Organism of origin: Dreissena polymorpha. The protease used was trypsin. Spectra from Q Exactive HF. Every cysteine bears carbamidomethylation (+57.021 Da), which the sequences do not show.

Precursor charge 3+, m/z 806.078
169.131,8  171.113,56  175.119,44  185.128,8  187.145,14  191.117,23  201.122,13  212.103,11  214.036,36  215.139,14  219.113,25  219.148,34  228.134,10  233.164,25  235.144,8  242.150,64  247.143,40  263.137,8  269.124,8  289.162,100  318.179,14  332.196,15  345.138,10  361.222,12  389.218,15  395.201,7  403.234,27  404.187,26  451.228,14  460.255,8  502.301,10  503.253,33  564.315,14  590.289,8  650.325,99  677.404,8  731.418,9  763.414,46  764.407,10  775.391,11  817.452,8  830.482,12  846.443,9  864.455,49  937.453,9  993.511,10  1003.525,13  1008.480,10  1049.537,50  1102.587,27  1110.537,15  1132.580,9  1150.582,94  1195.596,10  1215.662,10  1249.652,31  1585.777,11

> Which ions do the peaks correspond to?
175.119: y1; 289.162: y3; 404.187: y4; 503.253: y5; 650.325: y6; 763.414: y7; 864.455: y8; 1049.537: y10; 1150.582: y11; 1249.652: y12; 171.113: b2; 242.150: b3; 389.218: b4; 502.301: b5; 775.391: b8; 846.443: b9; 1132.580: y11-H2O; 361.222: a4; 185.128: internal LA; 187.145: internal TL-CO; 191.117: internal AF-CO; 201.122: internal VT; 215.139: internal TL; 219.113: internal AF; 235.144: internal YV-CO; 263.137: internal YV; 332.196: internal AFL; 345.138: internal ASDA; 403.234: internal AFLA

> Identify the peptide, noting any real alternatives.
AVAFLASDAASYVTGQTLFVDGGR
Chance of being right: 0.99
Next best: none close
Likely also present: VFAFYVYNAQLVADSSIFHVK (3+), giving 247.143: b2; 318.179: b3; 817.452: y7; 1003.525: y9; 1102.587: y10